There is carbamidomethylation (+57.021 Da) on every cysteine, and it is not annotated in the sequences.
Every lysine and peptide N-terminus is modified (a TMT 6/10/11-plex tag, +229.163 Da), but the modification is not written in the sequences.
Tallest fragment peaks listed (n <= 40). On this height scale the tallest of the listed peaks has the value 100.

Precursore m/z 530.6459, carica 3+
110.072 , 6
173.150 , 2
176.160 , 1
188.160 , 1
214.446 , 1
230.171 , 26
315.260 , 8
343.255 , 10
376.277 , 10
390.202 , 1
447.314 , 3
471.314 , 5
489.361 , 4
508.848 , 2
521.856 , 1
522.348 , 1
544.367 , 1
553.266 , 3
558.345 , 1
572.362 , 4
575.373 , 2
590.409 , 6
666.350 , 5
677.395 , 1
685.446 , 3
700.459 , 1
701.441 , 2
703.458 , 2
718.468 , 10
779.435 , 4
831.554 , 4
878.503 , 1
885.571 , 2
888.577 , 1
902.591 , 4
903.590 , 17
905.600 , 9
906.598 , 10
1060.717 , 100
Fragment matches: 376.277 is y_1+ +K; 447.314 is y_2+ +A; 575.373 is y_3+ +Q; 390.202 is b_1+ +C; 553.266 is b_2+ +Y; 666.350 is b_3+ +L; 779.435 is b_4+ +L; 878.503 is b_5+ +V; 558.345 is y_3-NH3+; 110.072 is imm(H); 230.171 is tag ion
Plausible peptides:
1. CYLLVHQAK	90%
Chemical formula: C67[13C]8H122N16[15N]2O17S
Calculated mass: 1588.9165 Da
Protein: RNA cytosine C(5)-methyltransferase NSUN2 (NSUN2, Q08J23)
Protein positions: 221-229
Measured neutral mass: 1588.916 Da

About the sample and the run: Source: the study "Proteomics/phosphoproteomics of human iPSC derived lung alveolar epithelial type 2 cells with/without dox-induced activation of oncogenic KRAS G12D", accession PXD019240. The material is from Homo sapiens. Sample conditions: strain: iPSC line with NKX2-1 GFP and SFTPC tdTomato reporters; material: iPSC-derived alveolar epithelial type 2 cells; genotype: doxycycline-inducible KRAS G12D in AAVS1; extract: whole proteome; tmt mix: doxycycline vs vehicle. Proteins were digested with trypsin. Data were collected on Q Exactive HF-X. The software merged each recognised isotope cluster into one peak at charge 1.